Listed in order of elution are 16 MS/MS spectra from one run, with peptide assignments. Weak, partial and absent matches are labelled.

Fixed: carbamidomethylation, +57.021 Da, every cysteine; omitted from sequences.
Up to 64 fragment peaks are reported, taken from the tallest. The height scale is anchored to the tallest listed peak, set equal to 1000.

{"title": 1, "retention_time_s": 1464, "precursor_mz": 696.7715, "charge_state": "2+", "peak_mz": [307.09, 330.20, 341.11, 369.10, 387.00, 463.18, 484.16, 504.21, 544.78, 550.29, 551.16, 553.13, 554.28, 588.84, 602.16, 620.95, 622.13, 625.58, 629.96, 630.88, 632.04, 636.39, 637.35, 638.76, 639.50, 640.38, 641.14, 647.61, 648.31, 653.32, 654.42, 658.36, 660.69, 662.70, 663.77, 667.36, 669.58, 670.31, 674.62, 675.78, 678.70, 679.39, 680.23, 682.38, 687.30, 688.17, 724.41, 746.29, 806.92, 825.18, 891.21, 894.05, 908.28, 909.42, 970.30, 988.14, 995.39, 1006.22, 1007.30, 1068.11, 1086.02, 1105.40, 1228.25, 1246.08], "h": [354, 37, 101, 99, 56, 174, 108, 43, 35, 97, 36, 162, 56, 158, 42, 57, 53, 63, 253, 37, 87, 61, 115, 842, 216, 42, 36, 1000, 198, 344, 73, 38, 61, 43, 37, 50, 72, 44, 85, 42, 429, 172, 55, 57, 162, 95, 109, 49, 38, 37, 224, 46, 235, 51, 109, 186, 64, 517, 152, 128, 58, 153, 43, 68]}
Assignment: ESAVDS[Phospho]SSSGVCK, 95%
Modifications: phosphorylation on S6
Residues the ladder does not order: E1-S2, G10-V11, C12-K13
Ion assignments: 307.09 y2 | 369.10 b4-H2O | 387.00 b4 | 463.18 y4 | 484.16 b5-H2O | 550.29 y5 | 551.16 y5 13C | 553.13 y10^2+ | 588.84 y11^2+ | 637.35 y6 | 647.61 precursor-H3PO4^2+ | 658.36 b7-H3PO4 | 724.41 y7 | 825.18 b8-H2O | 891.21 y8 | 908.28 y9-H3PO4 | 909.42 y9-H3PO4 13C | 1006.22 y9 | 1105.40 y10 | 1228.25 b12-H2O

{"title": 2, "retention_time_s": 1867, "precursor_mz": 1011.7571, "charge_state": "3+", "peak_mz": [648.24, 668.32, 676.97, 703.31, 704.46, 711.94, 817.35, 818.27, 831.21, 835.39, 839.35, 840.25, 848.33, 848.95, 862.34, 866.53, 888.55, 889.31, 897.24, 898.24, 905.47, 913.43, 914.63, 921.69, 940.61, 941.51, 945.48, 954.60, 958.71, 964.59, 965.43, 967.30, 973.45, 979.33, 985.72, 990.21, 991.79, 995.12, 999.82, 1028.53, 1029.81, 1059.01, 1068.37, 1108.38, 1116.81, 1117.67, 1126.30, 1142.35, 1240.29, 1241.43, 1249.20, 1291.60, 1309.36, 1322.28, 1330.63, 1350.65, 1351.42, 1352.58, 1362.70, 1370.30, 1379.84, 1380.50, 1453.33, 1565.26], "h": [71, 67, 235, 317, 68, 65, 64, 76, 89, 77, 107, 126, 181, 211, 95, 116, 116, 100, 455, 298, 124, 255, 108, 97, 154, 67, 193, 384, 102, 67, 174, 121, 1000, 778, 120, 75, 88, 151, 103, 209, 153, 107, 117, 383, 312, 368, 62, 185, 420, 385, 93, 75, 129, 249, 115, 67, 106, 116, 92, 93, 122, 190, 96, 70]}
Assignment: [Acetyl]-MEEGGRDKT[Phospho]PVQSQQPSATT[Phospho]PSGADEK, 65% or [Acetyl]-MEEGGRDKT[Phospho]PVQSQQPS[Phospho]ATTPSGADEK, 10% or [Acetyl]-MEEGGRDKT[Phospho]PVQSQQPSAT[Phospho]TPSGADEK, 10%
Same sequence; the site is what is uncertain.
Species: Mus musculus
Ion assignments (first sequence): 676.97 b12-H3PO4^2+ | 703.31 y7 | 704.46 y7 13C | 817.35 b7 | 835.39 y24-H3PO4^3+ | 848.33 b15-H3PO4^2+ | 897.24 b15^2+ | 940.61 b17-H3PO4^2+ | 954.60 y18^2+ | 967.30 y9-H2O | 979.33 precursor-H3PO4^3+ | 1116.81 b20-H3PO4^2+ | 1142.35 y12-H3PO4 | 1240.29 y12 | 1241.43 y12 13C | 1322.28 b24^2+ or b11 | 1330.63 b25-H3PO4^2+ | 1352.58 b12-H3PO4 | 1379.84 b25^2+

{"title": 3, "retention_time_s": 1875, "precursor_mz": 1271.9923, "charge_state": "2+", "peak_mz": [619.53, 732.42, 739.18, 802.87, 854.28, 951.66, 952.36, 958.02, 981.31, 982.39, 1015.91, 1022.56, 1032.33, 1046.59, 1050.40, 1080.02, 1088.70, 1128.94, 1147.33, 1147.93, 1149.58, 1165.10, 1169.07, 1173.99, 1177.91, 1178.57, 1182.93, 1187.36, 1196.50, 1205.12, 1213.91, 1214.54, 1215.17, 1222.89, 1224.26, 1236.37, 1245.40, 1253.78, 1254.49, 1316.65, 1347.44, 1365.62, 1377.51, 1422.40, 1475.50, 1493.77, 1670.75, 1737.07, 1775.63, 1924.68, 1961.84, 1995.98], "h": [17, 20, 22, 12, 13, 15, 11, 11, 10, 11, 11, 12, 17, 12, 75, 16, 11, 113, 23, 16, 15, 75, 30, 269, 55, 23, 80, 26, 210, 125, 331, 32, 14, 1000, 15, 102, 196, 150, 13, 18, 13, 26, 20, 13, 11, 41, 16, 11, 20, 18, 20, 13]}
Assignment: STPES[Phospho]GES[Phospho]DKESVGSSSLGNEGSR, 80% or ST[Phospho]PESGES[Phospho]DKESVGSSSLGNEGSR, 5% or S[Phospho]TPESGES[Phospho]DKESVGSSSLGNEGSR, 5%
Same sequence; the site is what is uncertain.
Species: Mus musculus
Ion assignments (first sequence): 732.42 y7 | 952.36 b9-H3PO4 | 1128.94 y22-H3PO4^2+ | 1169.07 y22-H2O^2+ | 1177.91 y22^2+ | 1178.57 b10 | 1222.89 precursor-H3PO4^2+ | 1236.37 y13 | 1365.62 y14 | 1377.51 b12-NH3 | 1493.77 y15 | 1775.63 y17

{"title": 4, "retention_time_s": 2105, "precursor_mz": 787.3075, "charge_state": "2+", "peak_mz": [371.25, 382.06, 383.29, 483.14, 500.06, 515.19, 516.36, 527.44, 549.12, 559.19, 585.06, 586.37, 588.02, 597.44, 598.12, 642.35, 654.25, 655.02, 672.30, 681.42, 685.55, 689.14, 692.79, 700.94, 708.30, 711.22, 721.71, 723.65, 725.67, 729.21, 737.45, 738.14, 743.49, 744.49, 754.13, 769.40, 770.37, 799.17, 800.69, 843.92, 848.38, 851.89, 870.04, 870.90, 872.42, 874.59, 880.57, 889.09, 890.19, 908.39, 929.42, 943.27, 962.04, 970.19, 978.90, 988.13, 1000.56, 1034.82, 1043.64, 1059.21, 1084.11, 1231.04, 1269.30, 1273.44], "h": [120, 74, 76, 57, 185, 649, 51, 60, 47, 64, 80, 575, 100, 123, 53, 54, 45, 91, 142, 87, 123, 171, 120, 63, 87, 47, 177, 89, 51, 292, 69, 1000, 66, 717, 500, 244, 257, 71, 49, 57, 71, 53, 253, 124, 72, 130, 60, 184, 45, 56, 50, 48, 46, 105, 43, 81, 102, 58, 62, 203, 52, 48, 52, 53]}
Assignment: SCS[Phospho]DDEDVAPLSAK, 50% or S[Phospho]CSDDEDVAPLSAK, 50%
Same sequence; the site is what is uncertain.
Species: Mus musculus
Ion assignments (first sequence): 515.19 y5 | 516.36 y5 13C | 586.37 y6 | 738.14 precursor-H3PO4^2+ | 889.09 b7 | 890.19 b8-H3PO4 | 929.42 y9 | 970.19 b8-H2O | 988.13 b8 | 1059.21 b9 | 1269.30 b11

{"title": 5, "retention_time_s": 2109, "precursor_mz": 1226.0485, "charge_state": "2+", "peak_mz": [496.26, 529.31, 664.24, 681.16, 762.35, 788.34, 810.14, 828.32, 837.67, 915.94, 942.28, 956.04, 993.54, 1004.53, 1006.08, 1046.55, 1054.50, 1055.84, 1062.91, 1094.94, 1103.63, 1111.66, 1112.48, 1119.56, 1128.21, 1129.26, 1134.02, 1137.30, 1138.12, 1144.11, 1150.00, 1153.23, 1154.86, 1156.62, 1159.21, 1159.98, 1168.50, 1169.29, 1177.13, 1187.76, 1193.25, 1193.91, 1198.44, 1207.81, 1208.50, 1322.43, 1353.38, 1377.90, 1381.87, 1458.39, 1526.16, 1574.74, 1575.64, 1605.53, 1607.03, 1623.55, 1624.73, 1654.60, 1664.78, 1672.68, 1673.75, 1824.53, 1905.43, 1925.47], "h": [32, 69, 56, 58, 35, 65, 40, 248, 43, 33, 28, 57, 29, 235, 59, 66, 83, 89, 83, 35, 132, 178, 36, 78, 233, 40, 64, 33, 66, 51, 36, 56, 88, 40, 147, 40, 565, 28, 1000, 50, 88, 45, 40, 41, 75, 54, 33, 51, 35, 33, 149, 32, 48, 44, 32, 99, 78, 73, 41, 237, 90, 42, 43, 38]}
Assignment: LDNTPAS[Phospho]PPRS[Phospho]PTEPSDTPIAK, 85% or LDNTPAS[Phospho]PPRSPT[Phospho]EPSDTPIAK, 5% or LDNT[Phospho]PASPPRS[Phospho]PTEPSDTPIAK, 5%
Same sequence; the site is what is uncertain.
Modifications: phosphorylation on S7 and phosphorylation on S11
Species: Mus musculus
Residues the ladder does not order: L1-T4, P5-S7, P9-R10, S11-E14, P15-D17, T18-K22
Ion assignments (first sequence): 529.31 y5 | 681.16 b7-H3PO4 | 762.35 b7-NH3 | 828.32 y8 | 1004.53 y18^2+ | 1006.08 y19-H3PO4^2+ | 1062.91 y20-H3PO4^2+ | 1111.66 b10-H2O or y20^2+ | 1177.13 precursor-H3PO4^2+ | 1198.44 b11-H3PO4 | 1322.43 y12 | 1574.74 y15-H3PO4 | 1575.64 y14 | 1605.53 b14-H2O | 1623.55 b14 | 1624.73 b14 13C | 1654.60 y15-H2O | 1672.68 y15 | 1673.75 y15 13C | 1824.53 b17-H3PO4

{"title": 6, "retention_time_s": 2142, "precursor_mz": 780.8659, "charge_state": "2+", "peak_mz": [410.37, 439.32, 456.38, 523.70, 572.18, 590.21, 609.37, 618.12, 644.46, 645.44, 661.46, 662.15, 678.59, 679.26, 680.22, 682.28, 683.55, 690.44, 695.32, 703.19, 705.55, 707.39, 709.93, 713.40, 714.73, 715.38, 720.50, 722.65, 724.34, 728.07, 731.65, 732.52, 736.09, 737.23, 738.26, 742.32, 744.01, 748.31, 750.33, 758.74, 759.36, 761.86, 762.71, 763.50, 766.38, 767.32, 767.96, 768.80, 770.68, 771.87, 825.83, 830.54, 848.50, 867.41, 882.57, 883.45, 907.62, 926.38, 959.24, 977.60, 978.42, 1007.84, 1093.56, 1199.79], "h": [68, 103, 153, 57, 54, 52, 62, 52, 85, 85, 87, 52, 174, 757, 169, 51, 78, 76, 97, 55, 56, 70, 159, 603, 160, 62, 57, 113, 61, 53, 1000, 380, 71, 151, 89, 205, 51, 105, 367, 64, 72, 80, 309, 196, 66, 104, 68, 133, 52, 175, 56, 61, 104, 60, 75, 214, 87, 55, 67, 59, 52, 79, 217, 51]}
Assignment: VSGGS[Phospho]PLVAPCPSPR, 65% or VS[Phospho]GGSPLVAPCPSPR, 25%
Same sequence; the site is what is uncertain.
Species: Mus musculus
Ion assignments (first sequence): 439.32 y4-NH3 | 456.38 y4 | 679.26 b8-H3PO4 or y13-H2O^2+ | 695.32 y6-H2O | 713.40 y6 | 722.65 y14-H2O^2+ | 750.33 b9-H3PO4 | 759.36 b8-H2O | 766.38 y7-H2O | 771.87 precursor-H2O^2+ | 830.54 b9-H2O | 848.50 b9 | 883.45 y8 | 1093.56 y10

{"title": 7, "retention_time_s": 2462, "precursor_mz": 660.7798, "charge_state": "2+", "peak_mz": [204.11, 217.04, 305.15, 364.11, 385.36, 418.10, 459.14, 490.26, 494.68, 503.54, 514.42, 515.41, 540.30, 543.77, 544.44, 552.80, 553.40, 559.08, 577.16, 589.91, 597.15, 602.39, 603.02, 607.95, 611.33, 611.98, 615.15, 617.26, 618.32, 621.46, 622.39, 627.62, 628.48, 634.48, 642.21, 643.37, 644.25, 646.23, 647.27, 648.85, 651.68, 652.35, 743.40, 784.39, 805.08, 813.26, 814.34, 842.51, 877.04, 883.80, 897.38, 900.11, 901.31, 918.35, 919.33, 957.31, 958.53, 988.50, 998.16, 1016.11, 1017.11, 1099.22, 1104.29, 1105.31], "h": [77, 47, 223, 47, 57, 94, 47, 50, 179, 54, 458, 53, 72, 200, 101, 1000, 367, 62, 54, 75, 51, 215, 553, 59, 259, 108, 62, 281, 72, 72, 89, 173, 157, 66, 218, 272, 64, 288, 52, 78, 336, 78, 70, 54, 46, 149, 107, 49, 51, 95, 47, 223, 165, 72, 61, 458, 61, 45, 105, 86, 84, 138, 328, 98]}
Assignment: SEFGSS[Phospho]PMLTGK, 95%
Modifications: phosphorylation on S6
Species: Mus musculus
Residues the ladder does not order: G4-S5, P7-M8, G11-K12
Ion assignments: 204.11 y2 | 217.04 b2 | 305.15 y3 | 364.11 b3 | 418.10 y4 | 543.77 y10-H2O^2+ | 552.80 y10^2+ | 577.16 b6-H3PO4 | 611.98 precursor-H3PO4^2+ | 617.26 y11^2+ | 646.23 y6 | 647.27 y6 13C | 651.68 precursor-H2O^2+ | 805.08 b8-H3PO4 | 813.26 y7 | 918.35 b9-H3PO4 | 957.31 y9 | 1099.22 b10-H2O | 1104.29 y10 | 1105.31 y10 13C

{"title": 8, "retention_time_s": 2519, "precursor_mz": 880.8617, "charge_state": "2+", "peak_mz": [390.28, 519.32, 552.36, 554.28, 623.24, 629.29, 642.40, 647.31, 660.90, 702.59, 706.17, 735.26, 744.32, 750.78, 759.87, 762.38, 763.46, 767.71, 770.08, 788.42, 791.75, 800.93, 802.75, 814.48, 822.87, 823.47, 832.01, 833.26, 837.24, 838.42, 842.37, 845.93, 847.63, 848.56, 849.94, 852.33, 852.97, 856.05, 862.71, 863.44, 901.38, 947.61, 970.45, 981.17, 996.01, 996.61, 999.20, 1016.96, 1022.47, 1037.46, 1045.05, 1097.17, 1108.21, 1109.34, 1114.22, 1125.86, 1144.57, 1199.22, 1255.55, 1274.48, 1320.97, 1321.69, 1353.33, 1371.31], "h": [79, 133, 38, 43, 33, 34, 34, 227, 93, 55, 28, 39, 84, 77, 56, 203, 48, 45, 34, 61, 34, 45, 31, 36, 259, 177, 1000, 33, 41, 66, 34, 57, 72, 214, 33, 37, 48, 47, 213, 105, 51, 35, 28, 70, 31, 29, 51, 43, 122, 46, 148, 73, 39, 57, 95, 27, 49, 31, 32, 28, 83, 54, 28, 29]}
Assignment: GSES[Phospho]PNSFLDQESQR, 98%
Modifications: phosphorylation on S4
Species: Mus musculus
Residues the ladder does not order: G1-S4, P5-S7, F8-L9, S13-R15
Ion assignments: 390.28 y3 | 519.32 y4 | 554.28 b6-H3PO4 | 629.29 y5-H2O | 647.31 y5 | 660.90 y11^2+ | 744.32 y6-H2O or y12^2+ | 762.38 y6 | 763.46 y6 13C | 788.42 b8-H3PO4 | 832.01 precursor-H3PO4^2+ | 901.38 b9-H3PO4 | 1022.47 y8 | 1114.22 b10 | 1144.57 b11-H3PO4

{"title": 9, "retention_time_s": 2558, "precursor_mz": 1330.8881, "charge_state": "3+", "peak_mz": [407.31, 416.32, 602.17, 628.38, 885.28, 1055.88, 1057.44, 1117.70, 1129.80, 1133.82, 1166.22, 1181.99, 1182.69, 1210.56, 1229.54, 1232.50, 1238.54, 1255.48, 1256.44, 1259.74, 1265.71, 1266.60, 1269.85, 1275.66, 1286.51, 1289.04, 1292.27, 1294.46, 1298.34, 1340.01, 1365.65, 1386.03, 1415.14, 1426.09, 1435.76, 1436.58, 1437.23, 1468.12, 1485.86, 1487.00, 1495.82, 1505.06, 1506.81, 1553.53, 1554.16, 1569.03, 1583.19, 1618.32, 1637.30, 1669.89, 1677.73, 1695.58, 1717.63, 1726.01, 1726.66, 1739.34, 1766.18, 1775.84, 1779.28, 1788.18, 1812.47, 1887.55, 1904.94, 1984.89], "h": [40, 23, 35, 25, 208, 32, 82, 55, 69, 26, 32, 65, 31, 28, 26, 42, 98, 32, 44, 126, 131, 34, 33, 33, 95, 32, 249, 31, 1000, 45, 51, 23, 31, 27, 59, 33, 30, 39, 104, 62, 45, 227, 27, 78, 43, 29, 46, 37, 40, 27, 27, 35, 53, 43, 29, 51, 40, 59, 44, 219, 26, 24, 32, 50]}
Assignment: SPEQPAES[Phospho]DT[Phospho]PSELELSGHGPAAEASGAAGDPADADPATK, 30% or SPEQPAESDT[Phospho]PS[Phospho]ELELSGHGPAAEASGAAGDPADADPATK, 15% or S[Phospho]PEQPAESDT[Phospho]PSELELSGHGPAAEASGAAGDPADADPATK, 15% or SPEQPAES[Phospho]DTPS[Phospho]ELELSGHGPAAEASGAAGDPADADPATK, 10%
Same sequence; the site is what is uncertain.
Ion assignments (first sequence): 416.32 y4 | 602.17 y6 | 885.28 y9 | 1055.88 b20-H3PO4^2+ | 1057.44 y11 | 1117.70 y25^2+ | 1181.99 y26^2+ | 1238.54 y27^2+ or y14-H2O | 1256.44 y14 | 1275.66 b25-H3PO4^2+ | 1289.04 b24^2+ | 1298.34 precursor-H3PO4^3+ | 1485.86 y31^2+ | 1505.06 b31-H3PO4^2+ | 1677.73 y35-H3PO4^2+ | 1739.34 b36-H3PO4^2+ | 1788.18 b36^2+ or b37-H3PO4^2+

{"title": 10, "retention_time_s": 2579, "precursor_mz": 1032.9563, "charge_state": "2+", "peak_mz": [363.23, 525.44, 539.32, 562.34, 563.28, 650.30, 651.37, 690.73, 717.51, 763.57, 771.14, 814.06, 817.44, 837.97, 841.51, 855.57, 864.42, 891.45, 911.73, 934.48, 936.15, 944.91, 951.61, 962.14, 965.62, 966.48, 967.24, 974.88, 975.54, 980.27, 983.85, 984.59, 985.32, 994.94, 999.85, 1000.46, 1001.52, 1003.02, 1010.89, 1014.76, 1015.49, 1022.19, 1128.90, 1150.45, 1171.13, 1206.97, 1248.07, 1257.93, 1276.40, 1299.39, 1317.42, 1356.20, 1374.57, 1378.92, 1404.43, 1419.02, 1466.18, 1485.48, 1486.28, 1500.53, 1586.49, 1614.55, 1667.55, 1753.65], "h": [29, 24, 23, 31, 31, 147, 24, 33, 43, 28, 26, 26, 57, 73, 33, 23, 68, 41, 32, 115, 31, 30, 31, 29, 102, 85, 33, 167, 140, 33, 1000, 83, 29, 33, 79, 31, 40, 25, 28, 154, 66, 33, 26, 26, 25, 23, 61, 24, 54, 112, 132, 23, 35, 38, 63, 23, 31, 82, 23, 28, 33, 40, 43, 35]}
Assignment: SPTFEEGS[Phospho]QGTTISSLSEK, 90% or S[Phospho]PTFEEGSQGTTISSLSEK, 10%
Same sequence; the site is what is uncertain.
Modifications: phosphorylation on S8
Species: Mus musculus
Residues the ladder does not order: S1-E5, G7-S8, Q9-G10, S15-L16, S17-K19
Ion assignments (first sequence): 363.23 y3 | 562.34 b5 | 563.28 y5 | 650.30 y6 | 651.37 y6 13C | 763.57 y7 | 817.44 b8-H3PO4 | 841.51 y16-H3PO4^2+ | 864.42 y8 | 965.62 y9 | 983.85 precursor-H3PO4^2+ | 1150.45 y11 | 1299.39 y12-H2O | 1317.42 y12 or b13-H3PO4 | 1374.57 y13 | 1404.43 b14-H3PO4 | 1485.48 b14-NH3 or y14-H2O | 1614.55 y15-H2O

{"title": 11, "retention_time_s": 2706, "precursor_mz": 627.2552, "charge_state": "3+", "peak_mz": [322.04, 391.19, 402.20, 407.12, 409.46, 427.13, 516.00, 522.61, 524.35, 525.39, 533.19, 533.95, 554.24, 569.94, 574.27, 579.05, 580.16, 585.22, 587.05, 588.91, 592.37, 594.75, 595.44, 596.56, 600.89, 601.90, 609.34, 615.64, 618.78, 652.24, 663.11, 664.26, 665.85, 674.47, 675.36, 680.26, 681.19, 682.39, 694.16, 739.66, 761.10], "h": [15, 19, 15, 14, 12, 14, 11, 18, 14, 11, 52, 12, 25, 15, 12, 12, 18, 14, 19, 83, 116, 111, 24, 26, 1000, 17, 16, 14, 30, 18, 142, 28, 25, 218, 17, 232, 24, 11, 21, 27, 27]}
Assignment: MNGVMFPGNS[Phospho]PNYTDR, 85%
Modifications: phosphorylation on S10
Species: Mus musculus
Residues the ladder does not order: M1-V4, P7-N12, Y13-R16
Ion assignments: 533.19 b5 | 554.24 y4 | 594.75 precursor-H3PO4^3+ | 600.89 y10^2+ | 663.11 b6-NH3 | 664.26 b6-NH3 13C | 674.47 y11^2+ | 680.26 b6 | 681.19 b6 13C | 739.66 y12^2+

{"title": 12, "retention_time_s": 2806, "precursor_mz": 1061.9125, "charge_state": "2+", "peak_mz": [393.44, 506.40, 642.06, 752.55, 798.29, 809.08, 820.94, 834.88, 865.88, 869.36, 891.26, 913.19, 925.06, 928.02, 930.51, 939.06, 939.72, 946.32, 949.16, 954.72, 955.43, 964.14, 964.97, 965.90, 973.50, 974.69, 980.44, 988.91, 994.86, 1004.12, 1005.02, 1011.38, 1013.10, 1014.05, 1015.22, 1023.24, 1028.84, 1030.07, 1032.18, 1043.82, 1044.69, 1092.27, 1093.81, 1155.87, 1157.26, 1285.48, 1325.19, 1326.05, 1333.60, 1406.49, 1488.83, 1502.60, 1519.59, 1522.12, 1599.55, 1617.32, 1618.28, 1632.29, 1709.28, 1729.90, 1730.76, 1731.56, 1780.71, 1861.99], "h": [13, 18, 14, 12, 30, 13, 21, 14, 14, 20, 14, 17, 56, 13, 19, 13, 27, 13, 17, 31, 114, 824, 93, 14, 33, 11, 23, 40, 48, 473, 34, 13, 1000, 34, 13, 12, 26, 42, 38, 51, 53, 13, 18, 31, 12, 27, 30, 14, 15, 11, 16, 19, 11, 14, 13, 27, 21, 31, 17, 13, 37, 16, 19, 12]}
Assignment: AS[Phospho]ESS[Phospho]SEEKDDYEIFVK, 35% or AS[Phospho]ESSS[Phospho]EEKDDYEIFVK, 30% or ASES[Phospho]S[Phospho]SEEKDDYEIFVK, 15% or ASES[Phospho]SS[Phospho]EEKDDYEIFVK, 10%
Same sequence; the site is what is uncertain.
Species: Mus musculus
Ion assignments (first sequence): 798.29 y6 | 988.91 b16^2+ | 1013.10 precursor-H3PO4^2+ | 1285.48 y10 | 1325.19 b11 | 1326.05 b11 13C | 1617.32 b13 | 1618.28 b13 13C

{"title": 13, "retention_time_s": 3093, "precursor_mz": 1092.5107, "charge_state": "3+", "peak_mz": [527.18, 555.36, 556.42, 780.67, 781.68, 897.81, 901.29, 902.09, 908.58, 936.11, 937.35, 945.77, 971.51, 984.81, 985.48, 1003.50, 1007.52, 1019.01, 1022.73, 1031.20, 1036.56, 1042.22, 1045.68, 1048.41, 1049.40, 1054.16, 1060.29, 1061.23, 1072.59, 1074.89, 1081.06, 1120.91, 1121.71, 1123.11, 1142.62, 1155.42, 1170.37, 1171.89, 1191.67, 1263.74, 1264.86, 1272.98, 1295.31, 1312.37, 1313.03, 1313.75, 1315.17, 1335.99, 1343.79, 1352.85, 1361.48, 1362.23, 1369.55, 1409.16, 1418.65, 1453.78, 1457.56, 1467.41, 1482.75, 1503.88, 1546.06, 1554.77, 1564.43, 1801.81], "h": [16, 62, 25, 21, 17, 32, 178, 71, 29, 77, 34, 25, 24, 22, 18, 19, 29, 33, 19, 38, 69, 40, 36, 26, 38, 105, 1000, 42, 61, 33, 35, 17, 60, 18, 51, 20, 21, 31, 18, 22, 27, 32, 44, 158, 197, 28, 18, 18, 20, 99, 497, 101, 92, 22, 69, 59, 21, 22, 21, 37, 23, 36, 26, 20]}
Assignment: APTTALPQGVVMAAS[Phospho]PGSLHS[Phospho]PQQLAEEATR, 65% or APTTALPQGVVMAAS[Phospho]PGS[Phospho]LHSPQQLAEEATR, 15% or S[Phospho]TDRLPSAHTCFNQLDLPAYESFEKLR, 5%
Species: Mus musculus
Ion assignments (first sequence): 555.36 b6 | 556.42 b6 13C | 901.29 y16^2+ | 908.58 a10 | 1045.68 y9 | 1060.29 precursor-H3PO4^3+ | 1142.62 y10 | 1263.74 y24-H3PO4^2+ | 1313.03 y24^2+ | 1361.48 y25^2+ | 1503.88 y28^2+

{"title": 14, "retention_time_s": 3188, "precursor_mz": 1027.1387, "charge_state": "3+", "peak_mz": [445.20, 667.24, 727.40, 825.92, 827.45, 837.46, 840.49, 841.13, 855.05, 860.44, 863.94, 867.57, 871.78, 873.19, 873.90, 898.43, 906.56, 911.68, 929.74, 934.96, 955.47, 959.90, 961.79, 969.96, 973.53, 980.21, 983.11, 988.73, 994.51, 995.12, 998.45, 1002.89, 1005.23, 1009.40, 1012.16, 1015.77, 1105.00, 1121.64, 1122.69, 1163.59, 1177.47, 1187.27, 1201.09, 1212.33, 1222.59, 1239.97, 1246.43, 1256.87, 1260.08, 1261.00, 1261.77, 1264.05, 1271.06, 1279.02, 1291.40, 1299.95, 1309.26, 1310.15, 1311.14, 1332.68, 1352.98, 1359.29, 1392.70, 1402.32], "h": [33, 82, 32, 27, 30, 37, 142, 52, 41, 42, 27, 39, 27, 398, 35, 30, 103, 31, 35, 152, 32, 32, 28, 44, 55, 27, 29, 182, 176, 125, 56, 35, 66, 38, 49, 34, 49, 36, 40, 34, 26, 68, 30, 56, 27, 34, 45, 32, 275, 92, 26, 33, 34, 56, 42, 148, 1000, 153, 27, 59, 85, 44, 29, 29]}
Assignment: YLSVPPS[Phospho]PSISESRS[Phospho]PPEGDTTLFLSR, 40% or YLSVPPSPS[Phospho]ISESRS[Phospho]PPEGDTTLFLSR, 15% or YLSVPPS[Phospho]PSISES[Phospho]RSPPEGDTTLFLSR, 10% or YLSVPPSPSIS[Phospho]ESRS[Phospho]PPEGDTTLFLSR, 5%
Same sequence; the site is what is uncertain.
Ion assignments (first sequence): 445.20 b4-H2O | 667.24 y12^2+ | 837.46 y7 | 873.19 y23^3+ | 873.90 b16-H3PO4^2+ | 906.56 y24^3+ | 994.51 precursor-H3PO4^3+ | 1009.40 y9 | 1015.77 b19-H3PO4^2+ | 1260.08 y23-H3PO4^2+ | 1299.95 y23-H2O^2+ | 1309.26 y23^2+ | 1332.68 y12 | 1352.98 b24^2+ or y25-H3PO4^2+ | 1402.32 y25^2+

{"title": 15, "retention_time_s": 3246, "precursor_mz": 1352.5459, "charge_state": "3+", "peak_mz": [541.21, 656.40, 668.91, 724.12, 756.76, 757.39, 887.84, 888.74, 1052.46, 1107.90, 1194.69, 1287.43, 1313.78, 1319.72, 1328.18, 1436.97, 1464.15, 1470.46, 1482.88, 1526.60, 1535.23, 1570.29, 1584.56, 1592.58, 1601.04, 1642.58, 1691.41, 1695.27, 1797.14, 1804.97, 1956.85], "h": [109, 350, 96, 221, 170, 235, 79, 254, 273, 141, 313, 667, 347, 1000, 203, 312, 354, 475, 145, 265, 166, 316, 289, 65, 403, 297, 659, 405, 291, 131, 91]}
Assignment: IDEPNT[Phospho]PYHNMIGDDEDAYS[Phospho]DSEGNEVMTPDILAK, 25% or IDEPNTPYHNMIGDDEDAY[Phospho]S[Phospho]DSEGNEVMTPDILAK, 5% or IDEPNTPYHNMIGDDEDAYS[Phospho]DS[Phospho]EGNEVMTPDILAK, 5% or IDEPNT[Phospho]PY[Phospho]HNMIGDDEDAYSDSEGNEVMTPDILAK, 5%
Same sequence; the site is what is uncertain.
Ion assignments (first sequence): 541.21 a5 or y5-H2O | 656.40 y6 | 757.39 y7 | 887.84 b15-H2O^2+ | 888.74 y8 | 1287.43 y12 | 1319.72 precursor-H3PO4^3+ | 1470.46 b25^2+ | 1535.23 b26^2+ | 1584.56 b27^2+ | 1601.04 b28-H3PO4^2+ | 1695.27 y30-H3PO4^2+

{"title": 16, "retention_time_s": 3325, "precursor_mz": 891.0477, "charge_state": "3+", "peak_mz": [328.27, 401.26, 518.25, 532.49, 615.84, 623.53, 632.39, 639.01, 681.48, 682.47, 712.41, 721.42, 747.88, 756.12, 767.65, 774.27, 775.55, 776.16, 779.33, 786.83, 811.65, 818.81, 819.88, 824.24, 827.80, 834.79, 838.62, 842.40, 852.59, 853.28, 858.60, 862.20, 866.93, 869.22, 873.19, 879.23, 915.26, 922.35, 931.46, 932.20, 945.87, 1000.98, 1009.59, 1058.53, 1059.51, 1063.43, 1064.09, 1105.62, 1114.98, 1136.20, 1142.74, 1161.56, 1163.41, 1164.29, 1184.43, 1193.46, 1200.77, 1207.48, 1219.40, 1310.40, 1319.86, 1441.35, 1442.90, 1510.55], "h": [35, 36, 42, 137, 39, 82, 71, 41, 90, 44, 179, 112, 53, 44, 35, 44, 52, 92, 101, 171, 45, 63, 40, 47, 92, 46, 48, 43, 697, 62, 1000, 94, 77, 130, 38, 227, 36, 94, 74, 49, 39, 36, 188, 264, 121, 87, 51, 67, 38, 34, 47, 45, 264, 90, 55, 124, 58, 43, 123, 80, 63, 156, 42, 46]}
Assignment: SEEPLPEHDFEMS[Phospho]PSS[Phospho]PTLLLR, 80% or SEEPLPEHDFEMS[Phospho]PS[Phospho]SPTLLLR, 15%
Same sequence; the site is what is uncertain.
Species: Mus musculus
Ion assignments (first sequence): 401.26 y3 | 532.49 y9^2+ | 615.84 y10^2+ | 632.39 y11-H3PO4^2+ | 681.48 y11^2+ | 712.41 y6 | 721.42 b12^2+ | 776.16 y19^3+ | 827.80 y14-H3PO4^2+ | 853.28 b14^2+ | 858.60 precursor-H3PO4^3+ | 862.20 y21^3+ or y7-NH3 | 879.23 y7 | 931.46 b16-H3PO4^2+ | 1009.59 y17-H3PO4^2+ or y16^2+ | 1058.53 y17^2+ | 1063.43 y9 | 1163.41 y19^2+ or b10-H2O | 1219.40 y20-NH3^2+ or y20-H2O^2+ | 1310.40 b11 | 1441.35 b12 | 1510.55 b13-H3PO4

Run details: The sample was sourced from Mus musculus. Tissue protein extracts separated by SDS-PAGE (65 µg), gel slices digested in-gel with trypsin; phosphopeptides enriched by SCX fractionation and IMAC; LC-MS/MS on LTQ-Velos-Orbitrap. Sample details: run type: fraction series; material: testis; extract: phosphopeptides, SCX-IMAC enrichment; fraction: 4. Proteins were proteolysed with trypsin. Fragmentation was carried out by CID. Low-resolution MS/MS; allow 0.5 m/z on fragment masses.